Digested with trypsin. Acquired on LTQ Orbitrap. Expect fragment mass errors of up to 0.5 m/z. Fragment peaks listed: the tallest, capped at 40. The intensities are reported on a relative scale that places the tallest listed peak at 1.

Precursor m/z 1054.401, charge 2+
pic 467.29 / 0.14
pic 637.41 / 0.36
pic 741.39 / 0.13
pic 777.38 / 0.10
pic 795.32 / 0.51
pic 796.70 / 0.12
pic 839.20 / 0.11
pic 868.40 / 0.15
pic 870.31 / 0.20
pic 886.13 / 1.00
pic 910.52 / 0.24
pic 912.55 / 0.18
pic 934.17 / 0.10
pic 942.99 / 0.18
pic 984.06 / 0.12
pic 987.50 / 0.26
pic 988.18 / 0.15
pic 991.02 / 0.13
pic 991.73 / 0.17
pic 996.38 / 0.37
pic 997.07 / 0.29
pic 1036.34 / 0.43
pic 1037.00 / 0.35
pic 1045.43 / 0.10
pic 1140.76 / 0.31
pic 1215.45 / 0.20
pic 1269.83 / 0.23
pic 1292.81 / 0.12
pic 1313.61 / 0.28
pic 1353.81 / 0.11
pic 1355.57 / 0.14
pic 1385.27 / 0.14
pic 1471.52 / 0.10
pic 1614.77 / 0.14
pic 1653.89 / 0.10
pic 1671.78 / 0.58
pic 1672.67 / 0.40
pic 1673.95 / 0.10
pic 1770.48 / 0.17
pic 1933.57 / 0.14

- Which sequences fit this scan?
  S(+79.97)GLVGDDDEDDDGTGLEYR [99%]

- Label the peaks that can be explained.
  * 886.13 = y16 2+
* 1671.78 = y15
* 795.32 = y7
* 1672.67 = y15 13C
* 637.41 = y5
* 1140.76 = y10
* 1313.61 = b12
* 910.52 = y8
* 1269.83 = y11
* 1215.45 = b12-H3PO4
* 870.31 = b9-H3PO4
* 1770.48 = b17 or y16
* 467.29 = y3
* 1933.57 = b18
* 1614.77 = y14
* 741.39 = b8-H3PO4
* 839.20 = b8
* 777.38 = y7-H2O
* 1045.43 = p-H2O 2+
* 1471.52 = b14

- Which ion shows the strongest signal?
  What appears at m/z 886.13 is y16 2+, namely the last 16 residues (VGDDDEDDDGTGLEYR), charge 2+.

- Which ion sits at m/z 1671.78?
  Assignment for m/z 1671.78: y15, i.e. the last 15 residues (GDDDEDDDGTGLEYR), charge 1+.

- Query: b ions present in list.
  b8, b12, b14 and b18.